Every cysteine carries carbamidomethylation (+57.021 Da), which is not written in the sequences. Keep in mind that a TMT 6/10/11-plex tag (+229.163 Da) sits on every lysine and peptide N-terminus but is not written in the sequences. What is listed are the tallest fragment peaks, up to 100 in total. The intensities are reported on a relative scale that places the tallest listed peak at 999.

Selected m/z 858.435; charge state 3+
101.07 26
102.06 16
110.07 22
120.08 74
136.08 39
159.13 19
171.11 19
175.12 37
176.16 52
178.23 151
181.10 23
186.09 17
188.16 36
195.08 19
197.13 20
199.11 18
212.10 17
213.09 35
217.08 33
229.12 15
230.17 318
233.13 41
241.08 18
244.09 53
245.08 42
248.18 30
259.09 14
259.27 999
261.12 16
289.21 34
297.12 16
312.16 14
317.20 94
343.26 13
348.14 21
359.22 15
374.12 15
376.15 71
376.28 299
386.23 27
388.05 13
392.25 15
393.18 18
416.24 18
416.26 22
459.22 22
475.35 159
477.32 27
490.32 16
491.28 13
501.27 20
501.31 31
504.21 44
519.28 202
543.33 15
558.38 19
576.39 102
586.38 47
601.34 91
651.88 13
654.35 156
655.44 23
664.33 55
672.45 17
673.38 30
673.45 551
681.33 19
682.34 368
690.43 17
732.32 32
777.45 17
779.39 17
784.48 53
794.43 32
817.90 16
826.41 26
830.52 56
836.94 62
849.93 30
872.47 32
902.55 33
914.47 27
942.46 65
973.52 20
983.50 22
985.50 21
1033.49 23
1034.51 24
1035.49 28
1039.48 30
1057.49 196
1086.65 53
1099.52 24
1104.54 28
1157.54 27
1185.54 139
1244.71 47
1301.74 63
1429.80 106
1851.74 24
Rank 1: SW(ox)YPYDQLDEETQPTVK 0.90
Mods: oxidation on W2; Elemental formula: C111[13C]8H175N23[15N]2O38; Calculated monoisotopic mass: 2572.2739 Da; Backbone bonds with an ion: 12 of 16; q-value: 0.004; Protein match: DNA-directed RNA polymerase subunit delta (rpoE, P12464); Protein positions: 80-96; Species: Bacillus subtilis
Interpreted peaks: 673.45 is y4 | 682.34 is b3 | 230.17 is intact tag | 376.28 is y1 | 519.28 is b2 | 1057.49 is b6 | 475.35 is y2 | 654.35 is a3 | 1185.54 is b7 | 576.39 is y3 | 317.20 is b1 | 376.15 is PYD internal | 942.46 is b5 | 664.33 is b3-H2O | 784.48 is y5-NH3 | 244.09 is DQ internal | 504.21 is PYDQ internal | 245.08 is DE internal | 233.13 is YP-CO internal | 136.08 is imm(Y) | 289.21 is a1 | 217.08 is DE-CO internal | 902.55 is y6 | 732.32 is PYDQLD internal | 1039.48 is b6-H2O | 1157.54 is a7 | 914.47 is a5 | 101.07 is imm(Q) | 181.10 is PT-H2O internal | 655.44 is y4-H2O | 501.27 is b2-H2O | 171.11 is PT-CO internal | 558.38 is y3-H2O | 241.08 is EE-H2O internal | 199.11 is PT internal | 779.39 is b4 | 261.12 is YP internal | 102.06 is imm(E) | 392.25 is y5-H2O²⁺ | 229.12 is LD internal | 374.12 is DEE internal | 259.09 is EE internal | 491.28 is a2

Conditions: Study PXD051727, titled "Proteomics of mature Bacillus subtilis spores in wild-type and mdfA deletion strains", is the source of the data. Material from Bacillus subtilis PY79 was analysed. Experimental condition: strain: PY79; material: mature spores; extract: high pH reversed-phase peptide fraction; fraction: 3. Enzyme: trypsin. Tandem mass spectra were obtained on Orbitrap Fusion.